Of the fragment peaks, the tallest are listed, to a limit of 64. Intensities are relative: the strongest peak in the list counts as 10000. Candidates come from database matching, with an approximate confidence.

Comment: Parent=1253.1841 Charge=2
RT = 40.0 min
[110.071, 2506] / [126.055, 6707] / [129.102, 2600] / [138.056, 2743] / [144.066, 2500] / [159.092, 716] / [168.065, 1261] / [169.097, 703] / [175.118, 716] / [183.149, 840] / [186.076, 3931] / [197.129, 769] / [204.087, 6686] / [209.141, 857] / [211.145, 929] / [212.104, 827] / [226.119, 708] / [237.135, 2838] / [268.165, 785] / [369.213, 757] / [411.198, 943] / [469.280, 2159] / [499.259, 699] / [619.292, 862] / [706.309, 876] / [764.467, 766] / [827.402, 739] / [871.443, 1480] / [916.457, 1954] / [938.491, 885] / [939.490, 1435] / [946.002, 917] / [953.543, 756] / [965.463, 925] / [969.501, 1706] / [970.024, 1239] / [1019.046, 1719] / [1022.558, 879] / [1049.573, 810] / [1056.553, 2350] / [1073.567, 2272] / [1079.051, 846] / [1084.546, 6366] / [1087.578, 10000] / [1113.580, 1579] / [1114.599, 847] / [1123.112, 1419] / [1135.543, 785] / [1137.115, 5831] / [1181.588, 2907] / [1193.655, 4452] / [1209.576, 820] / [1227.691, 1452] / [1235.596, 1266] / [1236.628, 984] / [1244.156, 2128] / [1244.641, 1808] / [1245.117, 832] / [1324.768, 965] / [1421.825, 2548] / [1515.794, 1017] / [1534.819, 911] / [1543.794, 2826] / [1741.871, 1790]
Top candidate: SDRPYSPLPAPPPPAPTPVVHVIT
Posterior probability: 0.99
Mods: none
Calculated monoisotopic mass: 2504.3427 Da
Precursor mass error: +4.3 ppm
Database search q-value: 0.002
Source protein: PDZ and LIM domain protein Zasp-like (LOC103515161, A0A3Q0J5H7)
Location: 520-543
Organism: Diaphorina citri
Precursor neutral mass: 2504.354 Da
Order not shown by the fragments: S1-Y5, P7-L8, P9-A10, P13-A15, P16-T17, P18-V19
Fragment assignments:
110.071: imm(H)
169.097: internal-PA
183.149: internal-PL-CO
197.129: internal-PV
209.141: internal-VH-CO
211.145: internal-PL
237.135: internal-VH
469.280: y4+
619.292: b5+
706.309: b6+
764.467: y7+
871.443: b17++
916.457: b8+
969.501: b19++
1019.046: b20++
1056.553: a10+
1079.051: b21-NH3++
1084.546: b10+
1087.578: b21++
1137.115: b22++
1181.588: b11+
1193.655: b23++
1227.691: y12+
1244.156: prec-H2O++
1244.641: prec-NH3++
1324.768: y13+
1421.825: y14+
1515.794: a15+
1543.794: b15+
1741.871: b17+

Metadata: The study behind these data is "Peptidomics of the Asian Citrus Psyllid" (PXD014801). Organism of origin: Diaphorina citri. The peptides under study were measured in the absence of a protease digestion step. Measurements were performed with Orbitrap Fusion Lumos as the instrument.